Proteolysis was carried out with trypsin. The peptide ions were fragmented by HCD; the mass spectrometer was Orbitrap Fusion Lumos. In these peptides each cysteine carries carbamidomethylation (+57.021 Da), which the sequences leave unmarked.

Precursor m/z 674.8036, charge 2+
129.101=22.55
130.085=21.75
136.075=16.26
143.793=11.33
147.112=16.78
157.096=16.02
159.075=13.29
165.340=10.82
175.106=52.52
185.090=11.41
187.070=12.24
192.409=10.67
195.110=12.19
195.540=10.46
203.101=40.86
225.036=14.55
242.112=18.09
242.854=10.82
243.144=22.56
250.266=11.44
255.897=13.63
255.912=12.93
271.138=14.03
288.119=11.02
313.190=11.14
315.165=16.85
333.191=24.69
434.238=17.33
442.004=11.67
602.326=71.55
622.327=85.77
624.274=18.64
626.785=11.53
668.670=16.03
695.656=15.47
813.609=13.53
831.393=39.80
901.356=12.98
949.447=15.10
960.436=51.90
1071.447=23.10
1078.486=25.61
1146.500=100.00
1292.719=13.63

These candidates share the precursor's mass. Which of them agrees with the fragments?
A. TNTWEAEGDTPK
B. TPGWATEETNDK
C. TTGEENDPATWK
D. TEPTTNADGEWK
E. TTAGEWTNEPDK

Final answer: C, TTGEENDPATWK. The matched b and y ions number 2 for A, 2 for B, 9 for C, 3 for D and 4 for E.

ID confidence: secure
Peak labels: 129.101 y1-H2O; 130.085 y1-NH3; 147.112 y1; 159.075 int. TG; 175.106 a2; 185.090 b2-H2O; 187.070 int. GE; 203.101 b2; 242.112 b3-H2O; 288.119 int. TGE; 333.191 y2; 434.238 y3; 602.326 y5; 624.274 y11^2; 831.393 y7; 960.436 y8; 1146.500 y10